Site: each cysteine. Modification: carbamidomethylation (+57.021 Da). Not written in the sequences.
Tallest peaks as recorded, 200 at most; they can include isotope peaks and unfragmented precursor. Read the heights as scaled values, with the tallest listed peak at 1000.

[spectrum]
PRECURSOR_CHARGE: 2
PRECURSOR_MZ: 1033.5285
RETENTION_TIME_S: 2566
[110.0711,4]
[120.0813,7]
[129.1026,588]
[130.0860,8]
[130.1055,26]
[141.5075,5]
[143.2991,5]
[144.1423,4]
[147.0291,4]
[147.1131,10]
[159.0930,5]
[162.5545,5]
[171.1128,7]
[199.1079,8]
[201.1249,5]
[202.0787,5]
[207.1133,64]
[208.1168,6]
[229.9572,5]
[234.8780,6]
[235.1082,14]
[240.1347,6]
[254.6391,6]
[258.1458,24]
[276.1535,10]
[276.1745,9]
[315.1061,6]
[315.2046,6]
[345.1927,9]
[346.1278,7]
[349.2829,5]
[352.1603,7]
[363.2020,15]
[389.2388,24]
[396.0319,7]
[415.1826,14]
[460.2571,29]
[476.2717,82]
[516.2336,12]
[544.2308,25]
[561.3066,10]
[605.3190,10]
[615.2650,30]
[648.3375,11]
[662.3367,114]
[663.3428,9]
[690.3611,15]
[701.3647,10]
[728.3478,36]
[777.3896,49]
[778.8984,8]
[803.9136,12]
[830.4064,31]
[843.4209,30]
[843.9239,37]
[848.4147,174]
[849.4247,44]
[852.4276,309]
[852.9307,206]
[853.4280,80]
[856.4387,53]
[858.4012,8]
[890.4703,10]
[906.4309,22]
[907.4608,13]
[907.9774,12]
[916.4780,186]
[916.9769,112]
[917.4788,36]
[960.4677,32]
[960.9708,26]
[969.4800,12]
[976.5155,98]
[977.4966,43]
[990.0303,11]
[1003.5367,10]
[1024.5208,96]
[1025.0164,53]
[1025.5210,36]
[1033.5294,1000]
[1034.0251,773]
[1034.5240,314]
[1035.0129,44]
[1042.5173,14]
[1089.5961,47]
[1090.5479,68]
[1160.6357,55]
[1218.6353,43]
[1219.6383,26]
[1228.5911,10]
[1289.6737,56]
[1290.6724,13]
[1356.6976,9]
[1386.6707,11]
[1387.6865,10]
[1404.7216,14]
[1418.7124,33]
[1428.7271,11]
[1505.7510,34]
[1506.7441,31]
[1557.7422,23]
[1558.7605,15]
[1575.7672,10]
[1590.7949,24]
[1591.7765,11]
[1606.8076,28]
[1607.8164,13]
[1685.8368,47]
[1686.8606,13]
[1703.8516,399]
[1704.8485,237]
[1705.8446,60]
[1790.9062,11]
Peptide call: SFKPTSEEALKWGESLEK 0.99
Mass error: +2.7 ppm
Explained intensity: 92%
Backbone bonds with an ion: 17 of 17
Species: Homo sapiens
Neutral mass: 2065.042 Da
Assigned peaks: 120.0813 (F immonium), 129.1026 (y1-H2O), 130.0860 (y1-NH3), 130.1055 (y1-H2O isotope), 147.1131 (y1), 159.0930 (W immonium), 171.1128 (PT-CO internal), 199.1079 (PT internal), 201.1249 (SL internal), 207.1133 (a2), 208.1168 (a2 isotope), 235.1082 (b2), 258.1458 (y2-H2O), 276.1535 (y2), 345.1927 (b3-H2O), 346.1278 (SEE internal), 363.2020 (b3), 389.2388 (y3), 415.1826 (PTSE internal), 460.2571 (b4), 476.2717 (y4), 561.3066 (b5), 605.3190 (y5), 615.2650 (PTSEEA internal), 648.3375 (b6), 662.3367 (y6), 663.3428 (y6 isotope), 777.3896 (b7), 803.9136 (y14++), 830.4064 (y7-H2O), 843.4209 (y15-H2O++), 843.9239 (y15-NH3++), 848.4147 (y7), 849.4247 (y7 isotope), 852.4276 (y15++), 852.9307 (y15++ isotope), 853.4280 (y15++ 2nd isotope), 906.4309 (b8), 907.4608 (y16-H2O++), 907.9774 (y16-NH3++), 916.4780 (y16++), 916.9769 (y16++ isotope), 917.4788 (y16++ 2nd isotope), 960.4677 (b17++), 960.9708 (b17++ isotope), 976.5155 (y8), 990.0303 (y17++), 1024.5208 (precursor-H2O++), 1025.0164 (precursor-H2O++ isotope), 1025.5210 (precursor-H2O++ 2nd isotope), 1033.5294 (precursor++), 1034.0251 (precursor++ isotope), 1034.5240 (precursor++ 2nd isotope), 1089.5961 (y9), 1090.5479 (b10), 1160.6357 (y10), 1218.6353 (b11), 1219.6383 (b11 isotope), 1289.6737 (y11), 1290.6724 (y11 isotope), 1404.7216 (b12), 1418.7124 (y12), 1505.7510 (y13), 1506.7441 (y13 isotope), 1590.7949 (b14), 1606.8076 (y14), 1607.8164 (y14 isotope), 1685.8368 (y15-H2O), 1703.8516 (y15), 1704.8485 (y15 isotope), 1705.8446 (y15 2nd isotope), 1790.9062 (b16)

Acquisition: The sample is from Homo sapiens. Protein cleavage by trypsin. Frag. method: HCD.